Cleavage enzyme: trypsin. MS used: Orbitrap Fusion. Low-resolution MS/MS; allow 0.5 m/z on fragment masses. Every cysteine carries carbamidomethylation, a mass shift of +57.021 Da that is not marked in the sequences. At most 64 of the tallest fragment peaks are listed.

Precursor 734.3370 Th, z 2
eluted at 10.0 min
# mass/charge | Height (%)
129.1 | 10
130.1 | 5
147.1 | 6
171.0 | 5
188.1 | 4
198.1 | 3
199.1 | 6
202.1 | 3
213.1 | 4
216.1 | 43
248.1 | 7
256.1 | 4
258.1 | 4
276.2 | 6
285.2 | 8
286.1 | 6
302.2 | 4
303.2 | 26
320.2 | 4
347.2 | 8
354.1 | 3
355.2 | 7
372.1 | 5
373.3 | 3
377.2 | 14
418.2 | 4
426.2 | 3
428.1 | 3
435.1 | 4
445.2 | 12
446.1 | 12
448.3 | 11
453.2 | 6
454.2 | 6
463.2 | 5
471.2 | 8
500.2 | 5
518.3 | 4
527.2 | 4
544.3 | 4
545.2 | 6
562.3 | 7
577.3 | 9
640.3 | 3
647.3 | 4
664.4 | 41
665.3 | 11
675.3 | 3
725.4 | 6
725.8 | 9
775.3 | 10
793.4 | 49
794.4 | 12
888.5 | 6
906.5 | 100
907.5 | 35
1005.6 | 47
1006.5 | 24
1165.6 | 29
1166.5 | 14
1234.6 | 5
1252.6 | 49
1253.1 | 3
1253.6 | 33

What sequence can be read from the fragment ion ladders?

The neutral mass is 1466.659 Da for the 2+ precursor at m/z 734.3370.

y series, reading in from the C-terminus, initial value water plus a proton (19.018):
y1 147.1: +128.1 = K/Q
y2 276.2: +129.1 = E
y3 377.2: +101.0 = T
y4 448.3: +71.1 = A
y5 577.3: +129.0 = E
y6 664.4: +87.1 = S
y7 793.4: +129.0 = E
y8 906.5: +113.1 = L/I
y9 1005.6: +99.1 = V
y10 1165.6: +160.0 = C(+57.02)
y11 1252.6: +87.0 = S
Intact peptide (MH+) less the final y ion: 215.1 = a mass that would fit K/Q + S, or N + T

b ions in order from the N-terminus, measured from a proton (1.007):
b2 216.1: +215.1 = a mass that would fit K/Q + S, or N + T
b3 303.2: +87.1 = S
b4 463.2: +160.0 = C(+57.02)
b5 562.3: +99.1 = V
b6 675.3: +113.0 = L/I

These steps get as far as [215.1 Da]SCVLESEATE(K/Q), leaving the gaps open. L is written for L/I.

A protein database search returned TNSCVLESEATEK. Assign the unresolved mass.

215.1 = TN (calculated 215.091)
Calculated mass 1466.656 Da; observed 1466.659 Da.

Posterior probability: 99%
Interpreted peaks:
y1	147.1
y2	276.2
y3	377.2
y4	448.3
y5	577.3
y6	664.4
y7	793.4
y8	906.5
y9	1005.6
y10	1165.6
y11	1252.6
b2	216.1
b3	303.2
b4	463.2
b5	562.3
b6	675.3
y1-H2O	129.1
y2-H2O	258.1
y7-H2O	775.3
y8-H2O	888.5
y11-H2O	1234.6
b2-H2O	198.1
b2-NH3	199.1
b3-H2O	285.2
b4-H2O	445.2
b4-NH3	446.1
b5-H2O	544.3
b5-NH3	545.2
a2	188.1
a4	435.1
precursor-H2O^2	725.4
y6 isotope	665.3
y7 isotope	794.4
y8 isotope	907.5
y9 isotope	1006.5
y10 isotope	1166.5